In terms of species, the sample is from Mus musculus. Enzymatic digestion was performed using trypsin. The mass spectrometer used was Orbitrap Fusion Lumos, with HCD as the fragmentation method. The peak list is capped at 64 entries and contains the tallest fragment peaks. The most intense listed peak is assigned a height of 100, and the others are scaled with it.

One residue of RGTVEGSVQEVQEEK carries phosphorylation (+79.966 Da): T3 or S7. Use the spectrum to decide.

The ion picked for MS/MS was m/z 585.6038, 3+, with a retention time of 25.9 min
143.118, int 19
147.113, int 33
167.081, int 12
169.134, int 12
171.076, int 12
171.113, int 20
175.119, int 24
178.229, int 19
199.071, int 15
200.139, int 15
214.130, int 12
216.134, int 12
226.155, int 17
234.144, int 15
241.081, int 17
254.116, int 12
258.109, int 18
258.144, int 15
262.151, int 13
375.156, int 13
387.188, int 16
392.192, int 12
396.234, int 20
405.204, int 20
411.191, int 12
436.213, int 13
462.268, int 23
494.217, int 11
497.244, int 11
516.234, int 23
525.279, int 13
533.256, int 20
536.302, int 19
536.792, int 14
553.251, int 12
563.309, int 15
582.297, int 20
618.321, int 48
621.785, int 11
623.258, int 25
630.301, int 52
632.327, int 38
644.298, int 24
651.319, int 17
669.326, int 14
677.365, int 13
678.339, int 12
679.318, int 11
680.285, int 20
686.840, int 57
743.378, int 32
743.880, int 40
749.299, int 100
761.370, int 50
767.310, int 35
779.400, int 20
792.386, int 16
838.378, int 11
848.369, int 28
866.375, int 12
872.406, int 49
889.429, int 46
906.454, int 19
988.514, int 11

The signal assigned to b4 at 494.217, b5 at 623.258 and b6 at 680.285 is compatible with T3 and not with S7. RGT[+79.9663]VEGSVQEVQEEK, modified at T3.

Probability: 99%
Marked peaks: 147.113 y1, 214.130 b2, 258.109 int. QE, 258.144 y2-H2O, 375.156 b7-H2O 2+, 387.188 y3-H2O, 396.234 b4-H3PO4, 405.204 y3, 436.213 y7-H2O 2+, 494.217 b4, 516.234 y4-NH3, 525.279 b5-H3PO4, 533.256 y4, 582.297 b6-H3PO4, 623.258 b5, 632.327 y5, 669.326 b7-H3PO4, 680.285 b6, 749.299 b7-H2O, 761.370 y6, 767.310 b7, 848.369 b8-H2O, 866.375 b8, 872.406 y7-NH3, 889.429 y7, 988.514 y8